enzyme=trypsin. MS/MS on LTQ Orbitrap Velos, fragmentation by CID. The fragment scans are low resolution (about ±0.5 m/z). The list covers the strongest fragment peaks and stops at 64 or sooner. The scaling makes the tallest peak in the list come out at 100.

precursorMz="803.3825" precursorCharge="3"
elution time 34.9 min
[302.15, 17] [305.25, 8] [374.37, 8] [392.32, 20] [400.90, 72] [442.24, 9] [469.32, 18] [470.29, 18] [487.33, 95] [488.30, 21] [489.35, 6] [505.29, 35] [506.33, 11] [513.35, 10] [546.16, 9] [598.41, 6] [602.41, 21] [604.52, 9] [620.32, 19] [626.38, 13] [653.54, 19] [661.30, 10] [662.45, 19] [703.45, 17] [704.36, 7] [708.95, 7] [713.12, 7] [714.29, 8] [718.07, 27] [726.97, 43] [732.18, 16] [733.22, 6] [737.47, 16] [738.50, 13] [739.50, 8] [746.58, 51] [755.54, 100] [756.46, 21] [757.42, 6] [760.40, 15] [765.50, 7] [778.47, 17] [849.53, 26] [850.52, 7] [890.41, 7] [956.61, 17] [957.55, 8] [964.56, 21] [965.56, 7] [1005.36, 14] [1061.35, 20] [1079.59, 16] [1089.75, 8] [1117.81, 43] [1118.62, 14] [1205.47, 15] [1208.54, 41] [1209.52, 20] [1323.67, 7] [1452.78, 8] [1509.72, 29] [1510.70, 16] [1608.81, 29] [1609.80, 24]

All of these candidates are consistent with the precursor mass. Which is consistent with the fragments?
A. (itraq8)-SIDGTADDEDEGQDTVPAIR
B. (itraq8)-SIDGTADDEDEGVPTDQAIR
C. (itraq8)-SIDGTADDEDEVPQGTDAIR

Option B. b and y ions matched to peaks: 12 for A, 18 for B and 12 for C.

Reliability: high
Fragment annotation:
487.33  y4
602.41  y5
703.45  y6
400.90  y7++
956.61  y9
392.32  b1
505.29  b2
620.32  b3
778.47  b5
849.53  b6
964.56  b7
1079.59  b8
1208.54  b9
1323.67  b10
662.45  b10++
1452.78  b11
726.97  b11++
1509.72  b12
755.54  b12++
1608.81  b13
1061.35  b18++
1117.81  b19++
469.32  y4-H2O
470.29  y4-NH3
760.40  b5-H2O
653.54  b10-H2O++
718.07  b11-H2O++
746.58  b12-H2O++
488.30  y4 isotope
506.33  b2 isotope
704.36  y6 isotope
850.52  b6 isotope
957.55  y9 isotope
965.56  b7 isotope
1209.52  b9 isotope
1510.70  b12 isotope
1609.80  b13 isotope